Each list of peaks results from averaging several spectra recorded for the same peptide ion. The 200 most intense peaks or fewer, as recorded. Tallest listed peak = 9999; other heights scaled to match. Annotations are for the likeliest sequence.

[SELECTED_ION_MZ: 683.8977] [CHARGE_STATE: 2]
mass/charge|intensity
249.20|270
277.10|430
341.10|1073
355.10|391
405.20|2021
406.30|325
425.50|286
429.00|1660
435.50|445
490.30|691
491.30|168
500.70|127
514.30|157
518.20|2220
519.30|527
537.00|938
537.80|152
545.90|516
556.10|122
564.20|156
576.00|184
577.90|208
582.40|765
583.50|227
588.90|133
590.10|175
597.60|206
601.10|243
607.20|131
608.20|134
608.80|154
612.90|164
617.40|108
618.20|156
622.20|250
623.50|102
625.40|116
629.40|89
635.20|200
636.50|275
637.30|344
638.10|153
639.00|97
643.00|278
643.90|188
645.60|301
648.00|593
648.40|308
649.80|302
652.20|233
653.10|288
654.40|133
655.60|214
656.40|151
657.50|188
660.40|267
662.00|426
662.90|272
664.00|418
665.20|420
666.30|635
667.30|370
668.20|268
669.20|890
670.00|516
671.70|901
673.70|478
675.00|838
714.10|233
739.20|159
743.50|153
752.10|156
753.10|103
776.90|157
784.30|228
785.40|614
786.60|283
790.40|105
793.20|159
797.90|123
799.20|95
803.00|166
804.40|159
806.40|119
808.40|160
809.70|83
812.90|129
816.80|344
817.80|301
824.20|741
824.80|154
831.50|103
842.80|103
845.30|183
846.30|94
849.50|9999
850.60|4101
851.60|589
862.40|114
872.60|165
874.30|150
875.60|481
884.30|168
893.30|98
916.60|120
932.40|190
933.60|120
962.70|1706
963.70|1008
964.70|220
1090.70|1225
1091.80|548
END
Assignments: y4 (582.40); y5^2+ (341.10); y7 (849.50); y8 (962.70); y9 (1090.70); b2 (277.10); b3 (405.20); b4 (518.20); b7 (785.40); b6-17 (669.20); a2 (249.20); a4 (490.30); precursor-18^2+ (675.00); b3 13C (406.30); b4 13C (519.30); y4 13C (583.50); b7 13C (786.60); y7 13C (850.60); y8 13C (963.70); y9 13C (1091.80)
Rank 1: YLQIPAVFFLR (99%)
Chemical formula: C69H103N15O14 | Theoretical neutral mass: 1365.7809 Da | Explained intensity: 56% | Protein: UDP-glucuronosyltransferase 1-2 (Ugt1a2, P20720) | Location: 163-173

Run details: organism=Rattus norvegicus. Peptides were fragmented with CID. Fragment tolerance: 0.5 m/z.